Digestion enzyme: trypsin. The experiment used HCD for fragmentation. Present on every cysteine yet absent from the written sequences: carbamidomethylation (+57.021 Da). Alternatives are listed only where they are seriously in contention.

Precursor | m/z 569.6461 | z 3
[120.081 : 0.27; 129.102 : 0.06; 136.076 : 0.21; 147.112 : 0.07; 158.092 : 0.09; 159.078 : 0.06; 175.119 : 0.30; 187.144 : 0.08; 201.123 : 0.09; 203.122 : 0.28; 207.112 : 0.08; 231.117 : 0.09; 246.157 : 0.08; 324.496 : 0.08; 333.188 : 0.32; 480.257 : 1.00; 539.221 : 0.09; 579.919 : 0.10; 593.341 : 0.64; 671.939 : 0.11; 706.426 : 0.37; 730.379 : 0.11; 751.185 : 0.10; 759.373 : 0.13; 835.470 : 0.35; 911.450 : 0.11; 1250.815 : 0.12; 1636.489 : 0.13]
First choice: MVQTLDALELLFSAR [very strong]
Elemental formula: C76H127N19O23S
Theoretical neutral mass: 1705.9073 Da
Mass error: +5.4 ppm
Share of listed intensity explained: 72%
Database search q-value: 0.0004
Measured neutral mass: 1705.916 Da
Order taken from the database: M1-V2, Q3-A7
Interpreted peaks:
immonium F	120.081
y1-NH3	158.092
SA internal	159.078
y1	175.119
a2	203.122
b2	231.117
y2	246.157
y3	333.188
y4	480.257
y5	593.341
y6	706.426
b7	759.373
y7	835.470